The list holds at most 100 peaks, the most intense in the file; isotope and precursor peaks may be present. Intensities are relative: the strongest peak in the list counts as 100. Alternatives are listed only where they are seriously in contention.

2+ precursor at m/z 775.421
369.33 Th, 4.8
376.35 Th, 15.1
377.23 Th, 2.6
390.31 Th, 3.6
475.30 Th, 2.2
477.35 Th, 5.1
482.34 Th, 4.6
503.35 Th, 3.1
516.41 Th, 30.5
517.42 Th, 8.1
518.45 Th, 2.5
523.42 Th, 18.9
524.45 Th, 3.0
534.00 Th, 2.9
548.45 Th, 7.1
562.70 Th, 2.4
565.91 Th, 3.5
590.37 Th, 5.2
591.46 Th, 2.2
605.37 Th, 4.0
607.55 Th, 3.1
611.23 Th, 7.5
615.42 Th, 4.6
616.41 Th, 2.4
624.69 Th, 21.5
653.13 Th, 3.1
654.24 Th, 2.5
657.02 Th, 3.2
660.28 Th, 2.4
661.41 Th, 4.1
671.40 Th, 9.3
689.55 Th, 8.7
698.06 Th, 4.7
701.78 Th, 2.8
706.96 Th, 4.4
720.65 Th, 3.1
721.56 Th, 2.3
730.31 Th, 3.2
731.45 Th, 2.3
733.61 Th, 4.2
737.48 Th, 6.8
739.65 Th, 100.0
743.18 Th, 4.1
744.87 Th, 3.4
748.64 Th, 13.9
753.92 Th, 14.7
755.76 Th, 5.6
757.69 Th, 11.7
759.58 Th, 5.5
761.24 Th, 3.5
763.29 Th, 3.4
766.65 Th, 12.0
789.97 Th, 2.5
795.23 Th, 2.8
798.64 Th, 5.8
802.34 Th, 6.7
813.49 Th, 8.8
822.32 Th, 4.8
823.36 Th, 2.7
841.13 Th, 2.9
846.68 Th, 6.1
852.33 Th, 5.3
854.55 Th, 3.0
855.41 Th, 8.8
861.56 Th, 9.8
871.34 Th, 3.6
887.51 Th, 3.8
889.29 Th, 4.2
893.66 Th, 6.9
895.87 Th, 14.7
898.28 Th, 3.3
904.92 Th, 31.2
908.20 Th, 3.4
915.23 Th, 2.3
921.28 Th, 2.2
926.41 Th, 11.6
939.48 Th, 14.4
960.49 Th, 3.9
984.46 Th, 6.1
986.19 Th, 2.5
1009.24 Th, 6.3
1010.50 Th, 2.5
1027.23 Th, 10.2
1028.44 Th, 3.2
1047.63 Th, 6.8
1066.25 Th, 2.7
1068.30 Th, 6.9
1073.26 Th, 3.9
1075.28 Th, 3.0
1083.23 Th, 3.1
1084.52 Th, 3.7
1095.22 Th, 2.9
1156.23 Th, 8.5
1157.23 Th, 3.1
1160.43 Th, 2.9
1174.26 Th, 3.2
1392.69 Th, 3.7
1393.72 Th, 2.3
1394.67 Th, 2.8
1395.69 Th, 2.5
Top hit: [TMT6plex]-YFASIDTM[Oxidation]K[TMT6plex]
Probability: 99%
Molecular formula: C65[13C]8H114N12[15N]2O20S
Protein match: Otoferlin (OTOF, Q9HC10)
Order not shown by the fragments: Y1-A3, S4-I5
Assignments: 376.35 (y1+); 377.23 (y1+ M+1); 523.42 (y2+); 524.45 (y2+ M+1); 611.23 (b3+); 739.65 (y4+); 766.65 (precursor-H2O++); 926.41 (b6+); 939.48 (y6+)

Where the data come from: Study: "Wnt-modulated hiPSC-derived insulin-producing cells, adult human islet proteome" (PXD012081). This sample is of Homo sapiens origin. Cells and islets lysed, FASP digestion, TMT 11-plex labelling, offline basic pH reversed-phase fractionation into 12 fractions; nanoLC (Accucore C18, 2.5 h gradient) on Orbitrap Fusion with multi-notch SPS-MS3 quantification. Sample details: run type: fraction series; material: hiPSC-derived pancreatic endocrine cells and adult pancreatic islets (mixed in TMT pool); extract: basic pH reversed-phase peptide fraction. Digestion enzyme: trypsin. Instrument = Orbitrap Fusion; fragmentation = CID. Fragment m/z values are accurate only to about 0.5.